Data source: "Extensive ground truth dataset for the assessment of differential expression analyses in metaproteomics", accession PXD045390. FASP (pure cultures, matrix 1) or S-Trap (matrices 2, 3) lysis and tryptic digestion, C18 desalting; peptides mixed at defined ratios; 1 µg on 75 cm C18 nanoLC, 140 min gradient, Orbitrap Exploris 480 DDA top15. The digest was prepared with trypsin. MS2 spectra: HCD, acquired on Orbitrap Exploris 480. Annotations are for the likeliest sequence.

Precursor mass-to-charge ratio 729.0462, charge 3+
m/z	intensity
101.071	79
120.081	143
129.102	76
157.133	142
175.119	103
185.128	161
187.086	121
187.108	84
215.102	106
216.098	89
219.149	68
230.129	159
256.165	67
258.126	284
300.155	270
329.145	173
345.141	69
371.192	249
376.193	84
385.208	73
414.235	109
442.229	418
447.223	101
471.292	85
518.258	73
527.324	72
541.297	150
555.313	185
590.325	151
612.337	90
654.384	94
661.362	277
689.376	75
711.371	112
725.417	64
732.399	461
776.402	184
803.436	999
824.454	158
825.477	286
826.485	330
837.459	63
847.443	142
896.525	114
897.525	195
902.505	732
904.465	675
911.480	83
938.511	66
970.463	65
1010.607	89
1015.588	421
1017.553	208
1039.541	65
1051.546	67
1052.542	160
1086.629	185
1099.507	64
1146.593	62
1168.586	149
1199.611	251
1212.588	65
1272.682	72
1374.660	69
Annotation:
  175.119 y1 +R
  689.376 y5
  776.402 y6 +S
  847.443 y7 +A
  904.465 y8 +G
  1017.553 y9 +L
  1146.593 y10 +E
  185.128 b2 +LA
  300.155 b3 +D
  711.371 b7
  824.454 b8 +L
  911.480 b9 +S
  1039.541 b10 +Q
  1168.586 b11 +E
  157.133 a2
  216.098 int. GAS
  345.141 int. SQE
  101.071 Imm-Q
Best hit: LADKPDALSQELGASNTLWR
P(correct): 0.99
Alternative assignments: nothing close
Formula: C95H153N27O32; Precursor mass error: -0.3 ppm; Bonds covered: 12 of 19; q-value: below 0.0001; Measured neutral mass: 2184.117 Da; Stretches of unproven order: L1-A2, K4-A7, N16-W19
Looks chimeric with: IADAALVAAATLSNR/2 at m/z 728.91, with b4 371.192, y3 376.193, b5 442.229, b6 555.313, y5 590.325, b7 654.384, y6 661.362, b8 725.417, y7 732.399, y8 803.436, y9 902.505, y10 1015.588, y11 1086.629